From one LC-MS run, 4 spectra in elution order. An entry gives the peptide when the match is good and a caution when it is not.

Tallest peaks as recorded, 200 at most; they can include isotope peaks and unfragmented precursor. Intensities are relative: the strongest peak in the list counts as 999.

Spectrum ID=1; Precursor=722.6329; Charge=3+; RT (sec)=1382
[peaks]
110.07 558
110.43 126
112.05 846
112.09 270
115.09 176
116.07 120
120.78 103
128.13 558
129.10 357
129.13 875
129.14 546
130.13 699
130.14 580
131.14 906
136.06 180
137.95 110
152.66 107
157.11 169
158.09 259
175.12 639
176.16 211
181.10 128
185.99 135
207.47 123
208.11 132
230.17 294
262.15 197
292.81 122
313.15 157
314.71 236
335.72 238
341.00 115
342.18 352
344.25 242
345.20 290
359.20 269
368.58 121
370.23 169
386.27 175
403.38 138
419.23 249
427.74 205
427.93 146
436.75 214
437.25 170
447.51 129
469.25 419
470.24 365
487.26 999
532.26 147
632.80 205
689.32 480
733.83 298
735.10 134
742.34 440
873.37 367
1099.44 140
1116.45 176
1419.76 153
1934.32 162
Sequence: [TMT6plex]-RQRS[Phospho]DQDS[Phospho]DSDQPSR, 99%
Molecular formula: C74[13C]4H131N28[15N]O39P2 | Calculated monoisotopic mass: 2164.8739 Da | Bond coverage: 7 of 14 | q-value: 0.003
Annotated peaks: immonium R-NH3 at 112.09, tag reporter at 128.13, tag reporter at 129.13, tag reporter at 129.14, tag reporter at 130.13, tag reporter at 130.14, tag reporter at 131.14, y1-H2O at 157.11, y1-NH3 at 158.09, y1 at 175.12, cleaved tag at 230.17, y2 at 262.15, int QPS at 313.15, b3(2+) at 335.72, y3-NH3 at 342.18, y3 at 359.20, b4-H3PO4(2+) at 370.23, b1 at 386.27, b5-H3PO4(2+) at 427.74, y4-H2O at 469.25, y4-NH3 at 470.24, y4 at 487.26, y6 at 689.32, y8-H3PO4 at 873.37, y10-H3PO4 at 1116.45

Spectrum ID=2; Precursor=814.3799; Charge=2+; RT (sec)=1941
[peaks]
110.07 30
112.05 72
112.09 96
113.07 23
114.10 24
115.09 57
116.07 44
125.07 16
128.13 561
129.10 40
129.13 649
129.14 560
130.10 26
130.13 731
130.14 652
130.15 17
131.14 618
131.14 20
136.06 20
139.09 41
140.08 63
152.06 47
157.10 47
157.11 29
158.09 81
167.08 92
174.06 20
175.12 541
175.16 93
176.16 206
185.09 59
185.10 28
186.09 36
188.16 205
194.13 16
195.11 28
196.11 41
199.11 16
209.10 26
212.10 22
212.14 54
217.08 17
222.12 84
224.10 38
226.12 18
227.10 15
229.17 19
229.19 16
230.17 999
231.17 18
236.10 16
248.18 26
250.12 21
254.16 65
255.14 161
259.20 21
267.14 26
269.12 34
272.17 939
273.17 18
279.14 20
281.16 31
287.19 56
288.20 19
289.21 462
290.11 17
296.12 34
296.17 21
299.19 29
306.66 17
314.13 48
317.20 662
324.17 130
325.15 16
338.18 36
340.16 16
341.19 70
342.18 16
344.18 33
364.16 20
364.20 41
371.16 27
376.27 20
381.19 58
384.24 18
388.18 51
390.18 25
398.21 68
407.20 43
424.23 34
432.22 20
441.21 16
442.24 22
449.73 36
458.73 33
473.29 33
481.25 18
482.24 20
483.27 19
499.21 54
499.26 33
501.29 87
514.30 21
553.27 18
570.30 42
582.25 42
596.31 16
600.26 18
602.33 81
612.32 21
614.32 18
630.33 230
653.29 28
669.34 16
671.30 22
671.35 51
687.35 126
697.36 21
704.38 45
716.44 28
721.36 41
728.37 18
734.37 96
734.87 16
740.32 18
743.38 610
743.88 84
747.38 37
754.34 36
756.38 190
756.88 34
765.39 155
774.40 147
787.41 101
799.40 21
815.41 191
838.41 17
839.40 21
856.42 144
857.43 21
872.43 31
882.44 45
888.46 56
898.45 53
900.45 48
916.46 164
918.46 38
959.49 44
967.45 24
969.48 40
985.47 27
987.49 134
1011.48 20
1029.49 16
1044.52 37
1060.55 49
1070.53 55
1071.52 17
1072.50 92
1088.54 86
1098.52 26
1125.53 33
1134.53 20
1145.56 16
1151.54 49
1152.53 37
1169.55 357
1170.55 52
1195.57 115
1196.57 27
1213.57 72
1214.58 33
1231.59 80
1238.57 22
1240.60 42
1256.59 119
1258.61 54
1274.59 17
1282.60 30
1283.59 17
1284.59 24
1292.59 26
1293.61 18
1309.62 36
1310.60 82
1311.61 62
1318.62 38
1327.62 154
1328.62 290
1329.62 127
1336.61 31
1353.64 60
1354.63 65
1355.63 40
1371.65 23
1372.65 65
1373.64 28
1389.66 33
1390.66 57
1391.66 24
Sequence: [TMT6plex]-SPSEGQTATTS[Phospho]PR, 98%
Molecular formula: C60[13C]4H108N18[15N]O28P | Calculated monoisotopic mass: 1626.7453 Da | Bond coverage: 9 of 12
Annotated peaks: immonium R-NH3 at 112.09, tag reporter at 128.13, tag reporter at 129.13, tag reporter at 129.14, tag reporter at 130.13, tag reporter at 130.14, tag reporter at 130.15, tag reporter at 131.14, tag reporter at 131.14, y1-H2O at 157.11, y1-NH3 at 158.09, y1 at 175.12, cleaved tag at 230.17, cleaved tag iso1 at 231.17, y2-H2O at 254.16, y2-NH3 at 255.14, y2 at 272.17, y2 iso1 at 273.17, a1 at 289.21, int PSE-H2O at 296.12, int PSE at 314.13, b1 at 317.20, y3-H3PO4 at 341.19, int PSEG at 371.16, y4-H3PO4 at 442.24, a3 at 473.29, b3-H2O at 483.27, int PSEGQ at 499.21, b3 at 501.29, int PSEGQT at 600.26, a4 at 602.33, b4-H2O at 612.32, y6-H3PO4 at 614.32, b4 at 630.33, b5-H2O at 669.34, b5 at 687.35, prec-H3PO4(2+) at 765.39, a7 at 888.46, b7-H2O at 898.45, y9-H3PO4 at 900.45, b7 at 916.46, a8 at 959.49, b8-H2O at 969.48, b8 at 987.49, y10-H3PO4 at 1029.49, a9 at 1060.55, b9-H2O at 1070.53, b9-H2O iso1 at 1071.52, b9 at 1088.54, y12-H3PO4 at 1213.57, y12-H3PO4 iso1 at 1214.58, b11-H3PO4 at 1258.61

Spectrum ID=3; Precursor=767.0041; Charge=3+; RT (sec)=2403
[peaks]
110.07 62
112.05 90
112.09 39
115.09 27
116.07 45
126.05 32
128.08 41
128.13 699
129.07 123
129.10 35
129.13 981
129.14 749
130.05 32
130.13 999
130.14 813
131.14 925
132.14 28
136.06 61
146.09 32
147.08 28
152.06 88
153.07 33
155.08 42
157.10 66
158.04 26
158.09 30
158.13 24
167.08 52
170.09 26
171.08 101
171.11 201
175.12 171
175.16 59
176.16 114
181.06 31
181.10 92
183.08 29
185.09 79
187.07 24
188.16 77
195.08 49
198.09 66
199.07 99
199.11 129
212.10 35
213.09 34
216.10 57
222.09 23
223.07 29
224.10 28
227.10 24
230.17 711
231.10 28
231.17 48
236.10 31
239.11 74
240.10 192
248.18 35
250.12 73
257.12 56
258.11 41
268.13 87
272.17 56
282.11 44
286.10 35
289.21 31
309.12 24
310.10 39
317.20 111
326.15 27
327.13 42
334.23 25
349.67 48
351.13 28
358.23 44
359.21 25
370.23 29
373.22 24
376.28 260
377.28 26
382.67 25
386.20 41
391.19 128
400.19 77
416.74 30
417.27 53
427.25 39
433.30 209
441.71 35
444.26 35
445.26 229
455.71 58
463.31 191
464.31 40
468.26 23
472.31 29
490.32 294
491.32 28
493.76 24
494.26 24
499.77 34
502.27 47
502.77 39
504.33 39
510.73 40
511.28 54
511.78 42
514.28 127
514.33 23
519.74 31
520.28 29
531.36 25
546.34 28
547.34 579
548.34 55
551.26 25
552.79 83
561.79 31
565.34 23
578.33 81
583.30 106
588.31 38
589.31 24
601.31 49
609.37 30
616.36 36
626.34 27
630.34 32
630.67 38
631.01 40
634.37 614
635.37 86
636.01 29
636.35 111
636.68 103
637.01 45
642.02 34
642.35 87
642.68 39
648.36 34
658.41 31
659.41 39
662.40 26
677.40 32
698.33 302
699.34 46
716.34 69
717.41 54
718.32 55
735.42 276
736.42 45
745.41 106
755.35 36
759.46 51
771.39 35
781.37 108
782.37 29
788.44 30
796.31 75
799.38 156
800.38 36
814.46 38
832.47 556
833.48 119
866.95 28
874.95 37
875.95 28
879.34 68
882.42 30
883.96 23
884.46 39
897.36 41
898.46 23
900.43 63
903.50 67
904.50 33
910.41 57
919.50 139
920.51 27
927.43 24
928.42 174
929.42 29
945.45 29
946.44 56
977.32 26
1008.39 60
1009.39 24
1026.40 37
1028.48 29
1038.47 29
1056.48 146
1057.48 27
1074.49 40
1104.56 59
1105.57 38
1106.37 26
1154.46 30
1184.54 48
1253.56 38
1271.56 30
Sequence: [TMT6plex]-SQS[Phospho]SDT[Phospho]EQQSPTSGGGK[TMT6plex], 65%; else [TMT6plex]-SQSS[Phospho]DT[Phospho]EQQSPTSGGGK[TMT6plex], 15%; else [TMT6plex]-SQS[Phospho]SDTEQQS[Phospho]PTSGGGK[TMT6plex], 15%
The fragments leave the site open.
Annotated peaks for the first candidate: tag reporter at 128.13, tag reporter at 129.13, tag reporter at 129.14, tag reporter at 130.13, tag reporter at 130.14, tag reporter at 131.14, tag reporter iso1 at 132.14, cleaved tag at 230.17, cleaved tag iso1 at 231.17, a1 at 289.21, b1 at 317.20, y6-H2O(2+) at 359.21, y1 at 376.28, y1 iso1 at 377.28, y7(2+) at 416.74, a2 at 417.27, b2-H2O at 427.25, y2 at 433.30, b2 at 445.26, y3-H2O at 472.31, y3 at 490.32, y3 iso1 at 491.32, b3-H3PO4 at 514.28, y4 at 547.34, y4 iso1 at 548.34, y10(2+) at 588.31, b4-H3PO4 at 601.31, y5-H2O at 616.36, y5 at 634.37, y5 iso1 at 635.37, b5-H3PO4 at 716.34, y6-H2O at 717.41, y6 at 735.42, y6 iso1 at 736.42, b5-H2O at 796.31, y7-H2O at 814.46, y7 at 832.47, y7 iso1 at 833.48, b6-H3PO4 at 897.36, y8 at 919.50, y8 iso1 at 920.51, b6-H2O at 977.32, b7-H3PO4 at 1026.40, b7-H2O at 1106.37, b8-H3PO4 at 1154.46

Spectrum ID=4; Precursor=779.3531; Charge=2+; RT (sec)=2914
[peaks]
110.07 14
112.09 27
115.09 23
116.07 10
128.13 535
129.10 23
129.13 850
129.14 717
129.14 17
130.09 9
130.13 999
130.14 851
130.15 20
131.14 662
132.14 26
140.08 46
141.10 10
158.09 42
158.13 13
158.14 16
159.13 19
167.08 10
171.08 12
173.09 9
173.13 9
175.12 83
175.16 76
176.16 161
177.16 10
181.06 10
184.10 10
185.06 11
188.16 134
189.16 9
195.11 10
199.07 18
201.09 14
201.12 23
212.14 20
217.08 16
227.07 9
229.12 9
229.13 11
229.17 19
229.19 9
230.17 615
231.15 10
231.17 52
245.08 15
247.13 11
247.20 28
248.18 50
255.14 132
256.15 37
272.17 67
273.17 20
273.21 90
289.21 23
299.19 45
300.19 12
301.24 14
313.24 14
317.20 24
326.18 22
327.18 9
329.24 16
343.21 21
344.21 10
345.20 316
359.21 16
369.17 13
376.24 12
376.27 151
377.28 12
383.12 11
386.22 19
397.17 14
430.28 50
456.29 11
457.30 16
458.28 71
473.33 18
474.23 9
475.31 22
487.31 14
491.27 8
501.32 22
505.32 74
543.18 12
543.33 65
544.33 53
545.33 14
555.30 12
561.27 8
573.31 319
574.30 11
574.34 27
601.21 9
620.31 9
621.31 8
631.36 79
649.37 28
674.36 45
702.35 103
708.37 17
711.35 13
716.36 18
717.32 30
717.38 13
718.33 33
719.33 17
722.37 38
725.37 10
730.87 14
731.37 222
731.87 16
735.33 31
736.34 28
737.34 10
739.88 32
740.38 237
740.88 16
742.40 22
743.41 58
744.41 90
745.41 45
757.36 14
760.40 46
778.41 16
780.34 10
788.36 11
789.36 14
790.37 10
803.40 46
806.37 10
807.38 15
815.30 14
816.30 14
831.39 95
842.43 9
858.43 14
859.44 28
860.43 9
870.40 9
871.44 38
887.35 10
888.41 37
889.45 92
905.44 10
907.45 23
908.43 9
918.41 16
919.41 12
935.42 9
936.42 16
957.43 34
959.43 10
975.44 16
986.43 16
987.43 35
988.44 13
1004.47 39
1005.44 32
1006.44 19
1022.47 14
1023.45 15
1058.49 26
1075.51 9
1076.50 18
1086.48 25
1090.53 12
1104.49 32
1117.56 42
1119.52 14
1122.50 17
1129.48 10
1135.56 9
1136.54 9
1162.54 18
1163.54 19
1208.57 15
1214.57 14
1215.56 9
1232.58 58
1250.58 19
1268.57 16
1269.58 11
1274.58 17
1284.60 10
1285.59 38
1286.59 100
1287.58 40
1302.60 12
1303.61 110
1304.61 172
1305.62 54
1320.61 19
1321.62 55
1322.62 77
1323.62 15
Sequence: [TMT6plex]-S[Phospho]SSEDAESLAPR, 55%; else [TMT6plex]-SS[Phospho]SEDAESLAPR, 20%; else [TMT6plex]-SSS[Phospho]EDAESLAPR, 15%
The fragments leave the site open.
Annotated peaks for the first candidate: immonium R-NH3 at 112.09, tag reporter at 128.13, tag reporter at 129.13, tag reporter at 129.14, tag reporter at 129.14, tag reporter at 130.13, tag reporter at 130.14, tag reporter at 130.15, tag reporter at 131.14, tag reporter iso1 at 132.14, y1-NH3 at 158.09, y1 at 175.12, cleaved tag at 230.17, cleaved tag iso1 at 231.17, y2-NH3 at 255.14, y2-NH3 iso1 at 256.15, y2 at 272.17, y2 iso1 at 273.17, y3-NH3 at 326.18, y3-NH3 iso1 at 327.18, y3 at 343.21, y3 iso1 at 344.21, a1 at 369.17, b2-H3PO4 at 386.22, b1 at 397.17, y4 at 456.29, y5 at 543.33, b5-H3PO4 at 717.32, y7 at 743.41, b6-H3PO4 at 788.36, b5 at 815.30, b5 iso1 at 816.30, y8 at 858.43

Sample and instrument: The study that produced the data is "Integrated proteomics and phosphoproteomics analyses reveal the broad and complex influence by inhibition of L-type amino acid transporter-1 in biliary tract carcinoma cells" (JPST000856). This one is from Homo sapiens. Experimental condition: strain: KKU-100; material: biliary tract cancer cells; extract: IMAC phosphopeptide enrichment. Digested with trypsin. Tandem mass spectra were obtained on Q Exactive.